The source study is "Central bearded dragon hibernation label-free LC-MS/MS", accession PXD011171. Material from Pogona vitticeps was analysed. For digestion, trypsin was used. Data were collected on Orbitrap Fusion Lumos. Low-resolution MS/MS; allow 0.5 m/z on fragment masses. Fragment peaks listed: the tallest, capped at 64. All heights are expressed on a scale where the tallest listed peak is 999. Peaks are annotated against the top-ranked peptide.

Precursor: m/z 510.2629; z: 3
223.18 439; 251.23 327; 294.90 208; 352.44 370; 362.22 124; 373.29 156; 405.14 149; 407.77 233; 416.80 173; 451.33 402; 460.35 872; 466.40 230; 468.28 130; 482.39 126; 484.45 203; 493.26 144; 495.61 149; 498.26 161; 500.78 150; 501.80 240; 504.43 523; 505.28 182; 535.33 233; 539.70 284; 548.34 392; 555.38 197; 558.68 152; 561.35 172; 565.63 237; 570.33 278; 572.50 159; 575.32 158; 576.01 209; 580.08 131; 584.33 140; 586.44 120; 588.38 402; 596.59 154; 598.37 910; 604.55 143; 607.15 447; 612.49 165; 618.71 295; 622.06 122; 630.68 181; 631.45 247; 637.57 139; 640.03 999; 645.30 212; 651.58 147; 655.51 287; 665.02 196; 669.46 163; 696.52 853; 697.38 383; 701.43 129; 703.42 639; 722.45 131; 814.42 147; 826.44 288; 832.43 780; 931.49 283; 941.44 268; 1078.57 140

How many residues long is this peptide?
Its length is 13 residues.

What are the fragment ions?
373.29: y(3) +TPR | 460.35: y(4) +S | 588.38: y(5) +K | 294.90: y(5)²⁺ | 703.42: y(6) +D | 352.44: y(6)²⁺ | 832.43: y(7) +E | 416.80: y(7)²⁺ | 931.49: y(8) +V | 466.40: y(8)²⁺ | 1078.57: y(9) +F | 575.32: y(10)²⁺ +A | 640.03: y(11)²⁺ +E | 696.52: y(12)²⁺ +I | 251.23: b(2) +HI | 451.33: b(4) +EA | 598.37: b(5) +F | 826.44: b(7) +VE | 941.44: b(8) +D | 535.33: b(9)²⁺ +K | 362.22: b(3)-H2O | 223.18: a(2) | 504.43: precursor-H2O³⁺

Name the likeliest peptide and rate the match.
HIEAFVEDKSTPR
Estimated probability: 99%

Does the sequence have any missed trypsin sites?
1 missed, following K9.

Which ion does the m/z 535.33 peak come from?
The annotation at m/z 535.33 is b(9)²⁺, which stands for the first 9 residues (HIEAFVEDK), charge 2+.